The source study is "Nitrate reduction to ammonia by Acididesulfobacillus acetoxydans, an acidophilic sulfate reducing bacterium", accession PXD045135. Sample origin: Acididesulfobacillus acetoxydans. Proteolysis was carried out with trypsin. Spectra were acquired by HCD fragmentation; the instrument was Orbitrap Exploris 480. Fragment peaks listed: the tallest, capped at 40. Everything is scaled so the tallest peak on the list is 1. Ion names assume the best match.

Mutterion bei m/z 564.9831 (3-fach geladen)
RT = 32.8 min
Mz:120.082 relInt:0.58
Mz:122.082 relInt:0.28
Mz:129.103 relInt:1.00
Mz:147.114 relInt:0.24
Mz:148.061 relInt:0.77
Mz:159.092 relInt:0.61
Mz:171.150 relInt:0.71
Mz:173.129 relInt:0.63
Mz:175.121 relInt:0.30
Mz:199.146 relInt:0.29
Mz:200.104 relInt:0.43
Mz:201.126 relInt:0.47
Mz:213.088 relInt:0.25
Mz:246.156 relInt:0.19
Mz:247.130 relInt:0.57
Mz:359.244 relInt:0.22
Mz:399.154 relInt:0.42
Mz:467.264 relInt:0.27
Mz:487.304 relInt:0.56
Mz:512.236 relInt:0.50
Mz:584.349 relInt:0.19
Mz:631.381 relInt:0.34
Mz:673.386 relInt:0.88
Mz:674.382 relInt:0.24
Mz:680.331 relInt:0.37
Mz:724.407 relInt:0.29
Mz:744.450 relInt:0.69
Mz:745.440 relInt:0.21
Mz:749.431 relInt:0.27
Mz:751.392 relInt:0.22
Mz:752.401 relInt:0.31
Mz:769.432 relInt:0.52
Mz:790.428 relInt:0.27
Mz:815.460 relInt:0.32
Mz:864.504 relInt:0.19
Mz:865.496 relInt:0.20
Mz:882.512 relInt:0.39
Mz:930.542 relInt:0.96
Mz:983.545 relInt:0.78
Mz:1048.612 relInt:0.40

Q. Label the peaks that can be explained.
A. y5 673.386 | y9 983.545 | a2 171.150 | immonium W 159.092 | y4 487.304 | int PDGE 399.154 | y7 815.460 | y1 175.121 | b2 199.146 | y3 359.244 | y2 246.156

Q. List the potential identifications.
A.
* VVPDGELPAAAWQLAR - very likely, 90%